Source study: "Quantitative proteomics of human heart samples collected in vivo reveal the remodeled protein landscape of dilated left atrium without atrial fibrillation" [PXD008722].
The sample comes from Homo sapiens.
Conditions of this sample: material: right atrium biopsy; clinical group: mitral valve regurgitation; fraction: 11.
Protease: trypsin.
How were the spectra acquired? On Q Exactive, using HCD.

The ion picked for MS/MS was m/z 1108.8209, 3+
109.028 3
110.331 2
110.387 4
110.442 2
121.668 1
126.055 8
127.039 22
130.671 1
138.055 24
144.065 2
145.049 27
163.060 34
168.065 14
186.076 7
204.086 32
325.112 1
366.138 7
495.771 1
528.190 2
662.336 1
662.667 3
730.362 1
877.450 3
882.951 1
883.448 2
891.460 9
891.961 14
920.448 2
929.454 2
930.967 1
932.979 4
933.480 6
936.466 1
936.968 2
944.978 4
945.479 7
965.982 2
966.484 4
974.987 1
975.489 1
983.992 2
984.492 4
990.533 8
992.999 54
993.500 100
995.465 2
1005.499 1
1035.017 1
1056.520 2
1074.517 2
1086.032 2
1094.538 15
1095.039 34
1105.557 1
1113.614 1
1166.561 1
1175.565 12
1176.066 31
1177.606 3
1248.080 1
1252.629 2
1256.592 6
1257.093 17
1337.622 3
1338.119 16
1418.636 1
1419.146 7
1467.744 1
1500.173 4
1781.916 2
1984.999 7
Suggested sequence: TN(+1540.53)VSKFDLPNREAYK selected as M+2 - high
Modifications: an N-glycan of composition HexNAc2Hex7 on N2; Calculated mass: 3321.4393 Da; Intensity explained: 70%; Backbone bonds with an ion: 5 of 14; Organism: Homo sapiens; Measured neutral mass: 3323.441 Da (M+2 peak); Residues the ladder does not order: T1-V3, S4-K5, P9-K15
Labelled peaks:
877.450,y(7)
990.533,y(8)
495.771,y(8)^2
1105.557,y(9)
1252.629,y(10)
1467.744,y(12)
138.055,ox HexNAc fragment
144.065,ox HexNAc fragment
168.065,ox HexNAc-2H2O
186.076,ox HexNAc-H2O
204.086,ox HexNAc
366.138,ox HexHexNAc
528.190,ox Hex2HexNAc
662.336,Y1^3
891.460,Y0^2
992.999,Y1^2
1094.538,Y2^2
1175.565,Y3^2
1256.592,Y4^2
1337.622,Y5^2
1781.916,Y0
1984.999,Y1
662.667,Y1^3 M+1
891.961,Y0^2 M+1
993.500,Y1^2 M+1
1095.039,Y2^2 M+1
1176.066,Y3^2 M+1
1257.093,Y4^2 M+1
1338.119,Y5^2 M+1